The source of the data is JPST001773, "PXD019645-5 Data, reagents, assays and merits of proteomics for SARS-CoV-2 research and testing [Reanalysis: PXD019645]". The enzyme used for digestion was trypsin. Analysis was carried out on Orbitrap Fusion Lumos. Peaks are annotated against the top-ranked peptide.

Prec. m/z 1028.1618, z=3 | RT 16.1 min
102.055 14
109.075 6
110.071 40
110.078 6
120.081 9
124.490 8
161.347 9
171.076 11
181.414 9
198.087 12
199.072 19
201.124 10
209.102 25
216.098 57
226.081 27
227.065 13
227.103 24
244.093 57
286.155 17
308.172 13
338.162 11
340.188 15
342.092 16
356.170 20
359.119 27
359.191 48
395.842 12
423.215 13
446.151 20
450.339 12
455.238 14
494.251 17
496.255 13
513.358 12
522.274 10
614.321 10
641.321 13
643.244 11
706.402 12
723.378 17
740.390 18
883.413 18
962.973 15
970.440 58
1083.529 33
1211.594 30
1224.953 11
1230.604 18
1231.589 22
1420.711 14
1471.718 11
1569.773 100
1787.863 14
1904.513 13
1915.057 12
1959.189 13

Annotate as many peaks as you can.
ion	m/z
y13	1569.77
y8	970.44
b2	244.09
a2	216.10
y3	359.19
H immonium	110.07
y9	1083.53
b2-H2O	226.08
b3	359.12
int. HA	209.10
int. PE	227.10
b4	446.15
int. HAF	356.17
y7	883.41
y10	1230.60
int. VW	286.16
y6	723.38
int. WVHA	494.25
b3-NH3	342.09
y16^2	962.97
int. PEL	340.19
E immonium	102.06
int. VHAF	455.24
y15	1787.86
int. VHA	308.17
int. WVH	423.22
b2-NH3	227.07
y4	496.26
int. SI	201.12
F immonium	120.08

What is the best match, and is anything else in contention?
NEDSQSIVWVHAFPELFLSC[Carbamidomethyl]LNHPDK (0.99)